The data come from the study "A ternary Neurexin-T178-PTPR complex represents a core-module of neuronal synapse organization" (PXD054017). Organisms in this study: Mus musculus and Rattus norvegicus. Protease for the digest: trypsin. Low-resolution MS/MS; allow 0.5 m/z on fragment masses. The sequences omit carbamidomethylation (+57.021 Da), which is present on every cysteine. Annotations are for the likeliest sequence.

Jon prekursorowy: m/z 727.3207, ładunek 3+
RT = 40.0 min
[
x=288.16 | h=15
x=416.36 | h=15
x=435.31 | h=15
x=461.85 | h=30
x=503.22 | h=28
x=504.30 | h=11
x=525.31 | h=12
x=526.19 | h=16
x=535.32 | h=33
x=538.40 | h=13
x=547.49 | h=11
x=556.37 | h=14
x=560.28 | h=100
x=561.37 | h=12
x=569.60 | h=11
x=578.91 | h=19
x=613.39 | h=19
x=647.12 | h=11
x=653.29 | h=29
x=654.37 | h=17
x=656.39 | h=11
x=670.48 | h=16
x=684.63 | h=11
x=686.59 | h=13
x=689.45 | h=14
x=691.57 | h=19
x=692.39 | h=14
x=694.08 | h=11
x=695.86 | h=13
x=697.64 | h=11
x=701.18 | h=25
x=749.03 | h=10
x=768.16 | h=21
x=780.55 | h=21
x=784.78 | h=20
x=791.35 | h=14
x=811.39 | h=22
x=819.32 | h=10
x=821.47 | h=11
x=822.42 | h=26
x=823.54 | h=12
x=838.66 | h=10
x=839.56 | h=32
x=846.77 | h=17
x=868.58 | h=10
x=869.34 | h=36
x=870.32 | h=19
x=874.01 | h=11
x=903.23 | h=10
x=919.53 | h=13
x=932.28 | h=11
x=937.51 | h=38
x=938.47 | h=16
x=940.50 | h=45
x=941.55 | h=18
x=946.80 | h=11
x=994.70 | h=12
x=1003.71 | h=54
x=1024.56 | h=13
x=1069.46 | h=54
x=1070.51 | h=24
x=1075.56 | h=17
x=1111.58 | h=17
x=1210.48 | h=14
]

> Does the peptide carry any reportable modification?
Yes. On the peptide: cyclisation to pyroglutamate on the N-terminus.

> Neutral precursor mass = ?
The value is 2178.940 Da, the product of (m/z − 1.00728) and 3.

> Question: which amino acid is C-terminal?
Arginine [R].

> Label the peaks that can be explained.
{"y2": 288.16, "y3": 416.36, "b7^2": 435.31, "y4": 503.22, "y4 13C": 504.30, "b4": 525.31, "b9-H2O^2": 526.19, "b9^2": 535.32, "y10^2": 556.37, "y5": 560.28, "y5 13C": 561.37, "b10^2": 578.91, "b11-H2O^2": 613.39, "b5": 653.29, "y12^2": 656.39, "y7": 822.42, "y7 13C": 823.54, "b15^2": 839.56, "b7": 869.34, "b7 13C": 870.32, "b16-H2O^2": 874.01, "y8": 937.51, "y8 13C": 938.47, "b8": 940.50, "b8 13C": 941.55, "b17^2": 946.80, "b18^2": 1003.71, "y9": 1024.56, "b9": 1069.46, "b9 13C": 1070.51, "y10": 1111.58}

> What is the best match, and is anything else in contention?
#1 [-17.0265]-QREQQDTAESSDDFGSQLR (99%)

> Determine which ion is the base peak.
The identity of the m/z 560.28 peak is y5: the last 5 residues (GSQLR), charge 1+.